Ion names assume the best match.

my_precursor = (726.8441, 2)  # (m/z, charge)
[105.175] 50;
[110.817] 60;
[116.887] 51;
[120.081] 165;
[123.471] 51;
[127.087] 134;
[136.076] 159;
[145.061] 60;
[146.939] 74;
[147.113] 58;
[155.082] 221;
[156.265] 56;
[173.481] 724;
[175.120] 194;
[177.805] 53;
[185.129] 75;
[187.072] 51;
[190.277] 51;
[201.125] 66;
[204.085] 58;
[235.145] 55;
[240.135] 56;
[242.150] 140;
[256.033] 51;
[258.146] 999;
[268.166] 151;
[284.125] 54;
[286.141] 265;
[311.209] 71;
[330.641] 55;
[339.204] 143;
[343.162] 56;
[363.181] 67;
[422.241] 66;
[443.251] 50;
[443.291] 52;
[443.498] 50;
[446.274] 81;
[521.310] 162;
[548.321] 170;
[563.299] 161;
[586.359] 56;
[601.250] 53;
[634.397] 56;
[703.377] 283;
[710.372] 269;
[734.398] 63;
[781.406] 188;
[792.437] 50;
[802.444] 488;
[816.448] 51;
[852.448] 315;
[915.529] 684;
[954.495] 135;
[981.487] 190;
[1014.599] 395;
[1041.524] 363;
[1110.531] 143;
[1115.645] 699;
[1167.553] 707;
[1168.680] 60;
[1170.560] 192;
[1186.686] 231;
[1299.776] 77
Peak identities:
175.120,y1 +R
363.181,y3 +MG
563.299,y5 +SL
710.372,y6 +F
781.406,y7 +A
852.448,y8 +A
981.487,y9 +E
1110.531,y10 +E
1167.553,y11 +G
286.141,b2 +[+57.0215]-DL
343.162,b3 +G
601.250,b5 +EE
145.061,a1
258.146,a2
120.081,imm. F
Peptide call: [+57.0215]-DLGEEAAFSLMGR
Estimated confidence: about even
Close rivals: D[+57.0215]LGEEAAFSLMGR [less likely]
Measured neutral mass: 1451.674 Da

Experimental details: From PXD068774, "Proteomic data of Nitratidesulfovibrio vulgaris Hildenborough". The sample comes from Nitratidesulfovibrio vulgaris str. Hildenborough. Experimental condition: strain: Hildenborough DSM 644; material: whole cell pellet; treatment: no sulfamethoxazole; dose: 0 µM; medium: hydrogen, acetate, sulfate; time: day 31, late stationary phase; extract: tryptic digest of crude extract. enzyme=trypsin. Precursors were fragmented using HCD; instrument: Orbitrap Fusion.